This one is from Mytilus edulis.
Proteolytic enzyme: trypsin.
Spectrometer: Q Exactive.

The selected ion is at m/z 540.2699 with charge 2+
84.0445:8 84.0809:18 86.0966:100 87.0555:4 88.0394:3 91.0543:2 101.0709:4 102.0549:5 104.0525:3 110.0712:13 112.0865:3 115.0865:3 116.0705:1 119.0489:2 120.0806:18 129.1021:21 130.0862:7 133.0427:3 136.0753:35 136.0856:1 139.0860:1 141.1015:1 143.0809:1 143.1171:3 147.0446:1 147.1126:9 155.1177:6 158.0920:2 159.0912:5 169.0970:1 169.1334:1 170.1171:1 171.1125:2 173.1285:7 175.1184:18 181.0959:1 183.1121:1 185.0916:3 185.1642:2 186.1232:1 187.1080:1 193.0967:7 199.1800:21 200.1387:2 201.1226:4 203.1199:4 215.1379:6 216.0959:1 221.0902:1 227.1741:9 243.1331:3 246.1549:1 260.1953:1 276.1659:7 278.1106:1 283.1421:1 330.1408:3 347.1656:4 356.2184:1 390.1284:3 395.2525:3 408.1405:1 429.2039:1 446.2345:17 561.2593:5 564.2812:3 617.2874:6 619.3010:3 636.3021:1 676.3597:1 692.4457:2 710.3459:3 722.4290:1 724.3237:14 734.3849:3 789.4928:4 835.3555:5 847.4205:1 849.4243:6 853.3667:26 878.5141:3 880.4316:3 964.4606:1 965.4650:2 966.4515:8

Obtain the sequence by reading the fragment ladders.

For precursor m/z 540.2699 and charge 2+: neutral mass 1078.525 Da.

y series from the C-terminal end, starting value H2O + H+ (19.018):
y1 175.1184: +156.1006 = R
y3 347.1656: +172.0472 = tentatively D + G, order unknown
y4 446.2345: +99.0689 = V
y5 561.2593: +115.0248 = D
y6 724.3237: +163.0644 = Y
y7 853.3667: +129.0430 = E
y8 966.4515: +113.0848 = L/I
Step from the final y ion to the whole peptide (MH+): 113.08 = L/I

From a start of one proton (1.007), the b ions read from the N-terminal end:
b2 227.1741: +226.1668 = possibly L/I + L/I
b3 356.2184: +129.0443 = E

What the steps support is LLEYDV(172.0472 Da)R; they leave the rest open. L is written for L/I.

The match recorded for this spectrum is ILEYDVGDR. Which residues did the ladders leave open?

GD weighs 172.048, for the gap of 172.0472.
The whole peptide comes to 1078.529 Da, against 1078.525 measured.

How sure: confident, 99%
Matched peaks: 84.0445 [E-H2O immonium], 86.0966 [L/I immonium], 88.0394 [D immonium], 102.0549 [E immonium], 112.0865 [R-NH3 immonium], 136.0753 [Y immonium], 158.0920 [y1-NH3], 175.1184 [y1], 199.1800 [a2], 215.1379 [int(LE-CO)], 227.1741 [b2], 243.1331 [int(LE)], 330.1408 [y3-NH3], 347.1656 [y3], 356.2184 [b3], 390.1284 [int(EYD-H2O)], 408.1405 [int(EYD)], 429.2039 [y4-NH3], 446.2345 [y4], 561.2593 [y5], 724.3237 [y6], 835.3555 [y7-H2O], 853.3667 [y7], 966.4515 [y8]